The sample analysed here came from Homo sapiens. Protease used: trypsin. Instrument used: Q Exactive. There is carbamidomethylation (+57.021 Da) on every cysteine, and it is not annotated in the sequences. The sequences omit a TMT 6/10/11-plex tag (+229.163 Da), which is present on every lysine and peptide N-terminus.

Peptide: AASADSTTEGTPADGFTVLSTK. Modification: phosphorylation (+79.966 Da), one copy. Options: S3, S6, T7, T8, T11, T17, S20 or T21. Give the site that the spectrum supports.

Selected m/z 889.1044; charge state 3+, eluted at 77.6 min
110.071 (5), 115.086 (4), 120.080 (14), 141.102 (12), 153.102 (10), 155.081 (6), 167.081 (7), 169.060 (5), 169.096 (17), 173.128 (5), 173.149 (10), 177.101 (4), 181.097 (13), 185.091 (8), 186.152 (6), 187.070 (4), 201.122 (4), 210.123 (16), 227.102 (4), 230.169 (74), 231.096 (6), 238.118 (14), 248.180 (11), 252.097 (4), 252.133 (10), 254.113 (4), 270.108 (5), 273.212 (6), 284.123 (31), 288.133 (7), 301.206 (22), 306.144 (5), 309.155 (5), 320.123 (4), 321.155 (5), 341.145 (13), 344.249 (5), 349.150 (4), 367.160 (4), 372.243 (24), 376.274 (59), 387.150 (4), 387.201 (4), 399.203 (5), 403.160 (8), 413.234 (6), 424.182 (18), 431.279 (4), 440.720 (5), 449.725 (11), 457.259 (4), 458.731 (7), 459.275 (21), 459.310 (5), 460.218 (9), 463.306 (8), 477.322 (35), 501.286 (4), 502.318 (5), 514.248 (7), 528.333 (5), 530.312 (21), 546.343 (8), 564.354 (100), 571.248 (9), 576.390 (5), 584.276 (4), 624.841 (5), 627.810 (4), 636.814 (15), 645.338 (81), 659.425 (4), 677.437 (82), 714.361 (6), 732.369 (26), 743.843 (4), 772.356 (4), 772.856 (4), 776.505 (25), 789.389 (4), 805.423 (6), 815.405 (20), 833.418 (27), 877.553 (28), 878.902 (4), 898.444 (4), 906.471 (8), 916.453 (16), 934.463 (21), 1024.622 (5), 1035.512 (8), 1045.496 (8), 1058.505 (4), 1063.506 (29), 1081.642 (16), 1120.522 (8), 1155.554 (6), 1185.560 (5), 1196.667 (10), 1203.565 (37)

With the modification on T11 there is a fit to b8 at 934.463, b9 at 1063.506 and b10 at 1120.522; with it on T8 there is not. The signal assigned to b7 at 833.418, b8 at 934.463 and b9 at 1063.506 is compatible with T11 and not with T7. The ion evidence from b6 at 732.369, b7 at 833.418 and b9 at 1063.506 matches a modified T11 and not a modification on S6. It is on T11, making the peptide AASADSTTEGT(ph)PADGFTVLSTK.

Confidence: 0.99
Fragment matches: 120.08 is Imm-F; 141.10 is int(PA-CO); 169.10 is int(PA); 173.13 is int(TV-CO); 187.07 is int(AD); 201.12 is int(TV); 230.17 is whole tag; 231.10 is int(TE); 273.21 is a1; 284.12 is int(PAD); 288.13 is int(GFT-H2O); 301.21 is b1; 306.14 is int(GFT); 320.12 is int(DGF); 341.15 is int(PADG); 344.25 is a2; 372.24 is b2; 376.27 is y1; 431.28 is a3; 459.28 is b3; 459.31 is y2-H2O; 477.32 is y2; 502.32 is a4; 530.31 is b4; 546.34 is y3-H2O; 564.35 is y3; 645.34 is b5; 659.43 is y4-H2O; 677.44 is y4; 714.36 is b6-H2O; 732.37 is b6; 776.51 is y5; 805.42 is a7; 815.41 is b7-H2O; 833.42 is b7; 877.55 is y6; 906.47 is a8; 916.45 is b8-H2O; 934.46 is b8; 1024.62 is y7; 1035.51 is a9; 1045.50 is b9-H2O; 1063.51 is b9; 1081.64 is y8; 1120.52 is b10; 1196.67 is y9; 1203.57 is b11-H3PO4